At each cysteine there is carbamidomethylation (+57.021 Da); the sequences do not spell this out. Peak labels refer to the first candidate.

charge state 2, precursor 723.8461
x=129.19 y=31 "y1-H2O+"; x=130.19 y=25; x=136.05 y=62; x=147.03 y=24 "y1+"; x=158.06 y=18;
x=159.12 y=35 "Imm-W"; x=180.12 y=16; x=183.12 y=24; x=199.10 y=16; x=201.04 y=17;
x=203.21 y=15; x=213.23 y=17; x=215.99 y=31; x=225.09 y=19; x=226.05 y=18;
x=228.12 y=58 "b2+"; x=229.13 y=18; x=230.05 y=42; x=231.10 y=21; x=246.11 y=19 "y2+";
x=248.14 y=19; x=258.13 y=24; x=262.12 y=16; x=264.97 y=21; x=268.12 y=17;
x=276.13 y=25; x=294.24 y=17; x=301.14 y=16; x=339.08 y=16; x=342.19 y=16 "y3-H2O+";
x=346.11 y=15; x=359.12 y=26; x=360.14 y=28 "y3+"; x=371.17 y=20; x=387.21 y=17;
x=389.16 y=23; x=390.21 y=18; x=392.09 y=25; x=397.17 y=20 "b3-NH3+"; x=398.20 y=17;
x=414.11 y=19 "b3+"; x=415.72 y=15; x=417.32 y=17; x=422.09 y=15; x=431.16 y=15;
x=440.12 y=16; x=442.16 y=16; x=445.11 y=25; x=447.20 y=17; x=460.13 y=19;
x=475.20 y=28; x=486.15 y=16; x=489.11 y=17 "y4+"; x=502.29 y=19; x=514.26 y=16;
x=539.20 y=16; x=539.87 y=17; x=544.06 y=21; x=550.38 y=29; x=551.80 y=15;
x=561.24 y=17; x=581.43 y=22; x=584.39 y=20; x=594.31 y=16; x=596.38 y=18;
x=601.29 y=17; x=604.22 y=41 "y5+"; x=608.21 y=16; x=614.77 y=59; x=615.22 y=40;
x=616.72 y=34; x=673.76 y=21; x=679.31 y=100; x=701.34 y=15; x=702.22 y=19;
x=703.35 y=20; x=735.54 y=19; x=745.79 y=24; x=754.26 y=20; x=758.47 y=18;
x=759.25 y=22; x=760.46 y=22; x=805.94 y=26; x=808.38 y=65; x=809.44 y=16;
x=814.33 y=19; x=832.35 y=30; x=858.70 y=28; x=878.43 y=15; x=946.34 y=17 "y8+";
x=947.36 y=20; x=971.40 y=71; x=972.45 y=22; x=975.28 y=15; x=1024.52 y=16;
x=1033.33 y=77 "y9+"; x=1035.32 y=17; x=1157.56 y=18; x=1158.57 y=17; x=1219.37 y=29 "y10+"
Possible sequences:
1. INWSDNIDENVK: 99%
PTMs: none | Matched intensity: 18% | Cleavages seen: 8 of 11 | Protein's organism: Trichodesmium erythraeum | Observed mass: 1445.678 Da

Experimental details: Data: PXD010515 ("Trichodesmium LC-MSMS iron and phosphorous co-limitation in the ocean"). The sample was taken from Trichodesmium erythraeum IMS101. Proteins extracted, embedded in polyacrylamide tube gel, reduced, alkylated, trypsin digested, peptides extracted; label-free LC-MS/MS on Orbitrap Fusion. Recorded for this sample: strain: IMS101. For digestion, trypsin was used. Measurements were performed with Orbitrap Fusion as the instrument. Fragment masses are of low resolution, good to about 0.5 m/z.